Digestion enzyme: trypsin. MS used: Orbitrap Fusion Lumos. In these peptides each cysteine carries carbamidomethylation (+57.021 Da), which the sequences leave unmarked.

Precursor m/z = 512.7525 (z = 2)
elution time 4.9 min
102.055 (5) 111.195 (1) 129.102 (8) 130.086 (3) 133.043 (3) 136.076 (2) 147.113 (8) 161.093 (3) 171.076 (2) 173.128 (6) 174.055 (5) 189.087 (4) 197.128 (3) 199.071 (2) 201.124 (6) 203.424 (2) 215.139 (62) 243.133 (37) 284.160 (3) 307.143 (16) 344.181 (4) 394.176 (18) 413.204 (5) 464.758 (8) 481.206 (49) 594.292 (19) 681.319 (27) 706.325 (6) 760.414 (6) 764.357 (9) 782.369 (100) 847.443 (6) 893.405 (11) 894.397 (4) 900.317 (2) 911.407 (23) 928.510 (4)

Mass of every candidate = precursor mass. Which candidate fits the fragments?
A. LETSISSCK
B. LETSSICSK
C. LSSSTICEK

A = LETSISSCK. Series b and y, matched ions: 10 for A, 8 for B and 3 for C.

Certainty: 99%
Peak assignments: Imm-E (102.06); y(1)-18 (129.10); y(1)-17 (130.09); Imm-C(cam) (133.04); y(1) (147.11); internal TS-28 (161.09); internal TS-18 (171.08); internal SI-28 (173.13); internal TS (189.09); internal SI (201.12); a(2) (215.14); b(2) (243.13); y(2) (307.14); b(3) (344.18); y(3) (394.18); b(4)-18 (413.20); y(4) (481.21); y(5) (594.29); y(6) (681.32); y(7)-18 (764.36); y(7) (782.37); y(8)-18 (893.41); y(8) (911.41)